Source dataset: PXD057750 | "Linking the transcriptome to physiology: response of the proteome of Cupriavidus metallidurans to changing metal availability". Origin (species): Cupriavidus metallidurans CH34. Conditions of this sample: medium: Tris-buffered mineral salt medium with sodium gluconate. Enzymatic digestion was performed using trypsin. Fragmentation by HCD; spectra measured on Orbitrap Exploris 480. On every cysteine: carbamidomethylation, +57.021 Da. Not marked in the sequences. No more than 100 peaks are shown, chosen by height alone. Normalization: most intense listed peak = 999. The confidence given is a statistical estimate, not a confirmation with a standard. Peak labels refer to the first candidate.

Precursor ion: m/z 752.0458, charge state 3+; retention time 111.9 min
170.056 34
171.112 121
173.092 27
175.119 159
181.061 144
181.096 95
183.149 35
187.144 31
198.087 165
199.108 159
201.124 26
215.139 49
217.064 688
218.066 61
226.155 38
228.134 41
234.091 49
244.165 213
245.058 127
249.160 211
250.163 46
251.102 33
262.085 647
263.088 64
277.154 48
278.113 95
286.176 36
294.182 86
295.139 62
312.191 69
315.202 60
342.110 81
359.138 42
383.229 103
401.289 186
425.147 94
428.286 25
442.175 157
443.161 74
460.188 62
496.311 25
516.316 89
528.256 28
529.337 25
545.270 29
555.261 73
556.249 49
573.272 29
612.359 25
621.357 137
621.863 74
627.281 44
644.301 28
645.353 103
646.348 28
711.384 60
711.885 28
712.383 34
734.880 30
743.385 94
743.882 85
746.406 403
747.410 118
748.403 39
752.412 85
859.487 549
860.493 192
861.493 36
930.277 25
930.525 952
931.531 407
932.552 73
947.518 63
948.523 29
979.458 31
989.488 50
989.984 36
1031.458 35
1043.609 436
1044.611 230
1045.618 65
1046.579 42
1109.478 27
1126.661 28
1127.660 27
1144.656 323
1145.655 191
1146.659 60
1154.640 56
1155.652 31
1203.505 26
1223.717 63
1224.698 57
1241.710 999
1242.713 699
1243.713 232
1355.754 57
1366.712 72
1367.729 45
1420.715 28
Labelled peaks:
m/z 244.165: y2
m/z 315.202: y3
m/z 428.286: y4
m/z 529.337: y5
m/z 947.518: y9
m/z 1046.579: y10
m/z 1420.715: y13
m/z 989.488: y18(2+)
m/z 277.154: b2
m/z 1109.478: b9
m/z 226.155: y2-18
m/z 249.160: a2
m/z 250.163: a2 iso1
m/z 948.523: y9 iso1
m/z 989.984: y18(2+) iso1
Interpretation: IYSYVAHDCVVGDFVTLAPK
Conf.: fair, 75%
Precursor neutral mass: 2253.116 Da